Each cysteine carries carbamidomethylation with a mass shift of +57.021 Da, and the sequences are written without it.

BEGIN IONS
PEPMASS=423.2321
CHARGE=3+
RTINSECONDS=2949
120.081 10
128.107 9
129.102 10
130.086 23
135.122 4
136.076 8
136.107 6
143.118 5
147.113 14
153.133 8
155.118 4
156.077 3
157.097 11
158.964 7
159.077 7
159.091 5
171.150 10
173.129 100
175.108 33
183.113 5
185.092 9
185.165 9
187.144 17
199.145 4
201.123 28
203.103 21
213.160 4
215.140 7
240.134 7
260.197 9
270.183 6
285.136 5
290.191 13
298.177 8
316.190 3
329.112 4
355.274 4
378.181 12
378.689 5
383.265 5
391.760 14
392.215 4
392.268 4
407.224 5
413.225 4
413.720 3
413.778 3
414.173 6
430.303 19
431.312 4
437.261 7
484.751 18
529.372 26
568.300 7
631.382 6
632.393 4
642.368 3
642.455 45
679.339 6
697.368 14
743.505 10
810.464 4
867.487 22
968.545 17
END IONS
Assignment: TVVTGIEMFHK[+6.0201]
Posterior probability: 99%
Modifications: a heavy SILAC label on K11 | Precursor error: +0.5 ppm | Cleavages seen: 6 of 10 | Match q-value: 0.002 | Taxon: Homo sapiens | Neutral mass: 1266.674 Da
Assignments:
* 120.081 = imm F
* 135.122 = y1-H2O
* 136.107 = y1-NH3
* 153.133 = y1
* 173.129 = a2
* 183.113 = b2-H2O
* 201.123 = b2
* 290.191 = y2
* 437.261 = y3
* 484.751 = y8^2
* 568.300 = y4
* 679.339 = y5-H2O

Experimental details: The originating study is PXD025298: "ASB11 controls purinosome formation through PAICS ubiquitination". The origin of the sample is Homo sapiens. Sample details: material: kidney cells; treatment: proteasome inhibitor MG132; dose: 1 mM; time: 16 hours; medium: SILAC DMEM with 10% dialyzed fetal bovine serum; extract: K-ε-GG ubiquitin remnant peptide enrichment; method: SILAC (heavy Arg10/Lys6 vs light), Orbitrap Elite; silac mix: ASB11 overexpression (heavy) vs empty vector (light). Digestion: trypsin. These are HCD spectra.